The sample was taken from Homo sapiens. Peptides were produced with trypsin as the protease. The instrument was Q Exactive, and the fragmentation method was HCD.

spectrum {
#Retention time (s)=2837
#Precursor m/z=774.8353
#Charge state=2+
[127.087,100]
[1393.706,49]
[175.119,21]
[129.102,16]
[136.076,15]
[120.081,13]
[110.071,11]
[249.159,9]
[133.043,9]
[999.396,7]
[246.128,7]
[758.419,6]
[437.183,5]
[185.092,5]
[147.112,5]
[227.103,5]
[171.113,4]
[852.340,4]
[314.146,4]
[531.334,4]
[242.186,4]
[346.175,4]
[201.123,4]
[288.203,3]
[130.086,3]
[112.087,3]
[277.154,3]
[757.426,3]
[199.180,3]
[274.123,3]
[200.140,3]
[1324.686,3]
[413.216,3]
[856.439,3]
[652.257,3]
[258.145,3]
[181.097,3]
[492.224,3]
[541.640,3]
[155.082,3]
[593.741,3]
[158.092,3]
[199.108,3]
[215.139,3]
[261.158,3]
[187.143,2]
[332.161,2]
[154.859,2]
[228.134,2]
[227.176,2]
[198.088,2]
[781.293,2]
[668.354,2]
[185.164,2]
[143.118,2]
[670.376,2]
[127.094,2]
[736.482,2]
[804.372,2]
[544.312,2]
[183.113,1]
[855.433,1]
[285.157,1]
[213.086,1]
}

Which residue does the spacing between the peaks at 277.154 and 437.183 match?
Delta = 160.029; match: cysteine (C) with carbamidomethylation (residue mass 160.031).

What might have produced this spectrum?
LYC[+57.0215]LFAEC[+57.0215]C[+57.0215]GQK (very strong)

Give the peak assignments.
120.081: immonium F; 129.102: y1-H2O; 130.086: y1-NH3; 133.043: immonium C(cam); 136.076: immonium Y; 147.112: y1; 249.159: a2; 258.145: y2-NH3; 277.154: b2; 437.183: b3; 492.224: y4; 652.257: y5; 781.293: y6; 852.340: y7; 999.396: y8

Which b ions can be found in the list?
b2 and b3.

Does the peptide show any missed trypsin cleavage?
No, none.

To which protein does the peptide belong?
Torsin-1A (TOR1A, O14656), residues 42 to 53.